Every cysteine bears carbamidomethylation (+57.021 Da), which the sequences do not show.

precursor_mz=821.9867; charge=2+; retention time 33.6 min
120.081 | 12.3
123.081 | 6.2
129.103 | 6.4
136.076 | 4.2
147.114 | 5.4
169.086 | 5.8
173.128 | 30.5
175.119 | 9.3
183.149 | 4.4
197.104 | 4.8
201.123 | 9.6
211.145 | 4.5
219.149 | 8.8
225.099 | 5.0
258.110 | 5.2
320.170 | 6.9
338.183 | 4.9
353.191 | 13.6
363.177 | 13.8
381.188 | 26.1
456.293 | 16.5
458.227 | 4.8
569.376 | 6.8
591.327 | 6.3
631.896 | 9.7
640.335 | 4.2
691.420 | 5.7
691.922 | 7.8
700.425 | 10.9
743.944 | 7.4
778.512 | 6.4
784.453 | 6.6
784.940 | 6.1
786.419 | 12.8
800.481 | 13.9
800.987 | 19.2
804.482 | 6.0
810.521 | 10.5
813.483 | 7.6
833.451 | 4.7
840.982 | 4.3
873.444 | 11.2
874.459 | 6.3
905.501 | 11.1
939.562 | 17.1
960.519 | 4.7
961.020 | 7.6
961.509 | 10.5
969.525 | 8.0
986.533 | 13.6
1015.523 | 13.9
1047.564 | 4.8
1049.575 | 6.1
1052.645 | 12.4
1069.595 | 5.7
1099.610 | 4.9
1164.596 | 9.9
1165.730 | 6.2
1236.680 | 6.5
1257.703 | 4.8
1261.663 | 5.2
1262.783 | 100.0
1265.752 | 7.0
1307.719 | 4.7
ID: (carb)-LSHPLLEQLLPALR 99%
Molecular formula: C75H127N21O20; Monoisotopic mass: 1641.9566 Da; Error: +1.4 ppm; Share of listed intensity explained: 50%; Protein match: Condensin-2 complex subunit G2 (NCAPG2, Q86XI2); Location: 452-465; Stretches of unproven order: P11-L13
Fragment assignments:
a1 129.103
y1 175.119
int PL-CO 183.149
int SH-CO 197.104
int PL 211.145
int SH 225.099
int EQ 258.110
a3 353.191
b3-H2O 363.177
b3 381.188
y4 456.293
y5 569.376
b5 591.327
y11++ 631.896
y12-H2O++ 691.420
y12-H2O++ 13C 691.922
y12++ 700.425
y13++ 743.944
y7 810.521
b7 833.451
y8 939.562
b8 961.509
y9 1052.645
y10 1165.730
y11 1262.783

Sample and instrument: The biological material was derived from Homo sapiens. Conditions of this sample: run type: fraction series; strain: HEK293; material: cells; fraction: 09. Digestion of the proteins employed trypsin. Peptide fragmentation: HCD.